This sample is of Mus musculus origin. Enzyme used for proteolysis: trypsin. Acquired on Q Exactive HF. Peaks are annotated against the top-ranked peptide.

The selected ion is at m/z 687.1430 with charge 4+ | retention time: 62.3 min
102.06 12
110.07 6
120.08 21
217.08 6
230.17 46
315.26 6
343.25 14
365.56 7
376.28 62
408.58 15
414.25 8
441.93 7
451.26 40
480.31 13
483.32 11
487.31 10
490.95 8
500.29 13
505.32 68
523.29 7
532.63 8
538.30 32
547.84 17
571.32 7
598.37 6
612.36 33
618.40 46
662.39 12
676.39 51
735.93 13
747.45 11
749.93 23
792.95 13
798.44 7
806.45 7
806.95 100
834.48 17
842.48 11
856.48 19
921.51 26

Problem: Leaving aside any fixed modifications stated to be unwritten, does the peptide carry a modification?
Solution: Yes. To report: a TMT 6/10/11-plex tag on the N-terminus, a TMT 6/10/11-plex tag on K4 and a TMT 6/10/11-plex tag on K17.

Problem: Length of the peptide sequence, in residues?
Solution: 17 residues long.

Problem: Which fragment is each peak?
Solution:
806.95 → b9^2
505.32 → y2
376.28 → y1
676.39 → b7^2
618.40 → y3
230.17 → intact tag
451.26 → b7^3
612.36 → b6^2
538.30 → b9^3
921.51 → y6
749.93 → b8^2
120.08 → immonium F
856.48 → b10^2
834.48 → y5
547.84 → b5^2
408.58 → b6^3
343.25 → b1
480.31 → b2
500.29 → b8^3
102.06 → immonium E
483.32 → b4^2
747.45 → y4
487.31 → y2-H2O
798.44 → b9-NH3^2
365.56 → b5^3
571.32 → b10^3
217.08 → internal-SE
315.26 → a1
110.07 → immonium H

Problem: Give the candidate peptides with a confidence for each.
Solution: (+229.16)-LHQK(+229.16)EEQFNVLSSELEK(+229.16) [99%]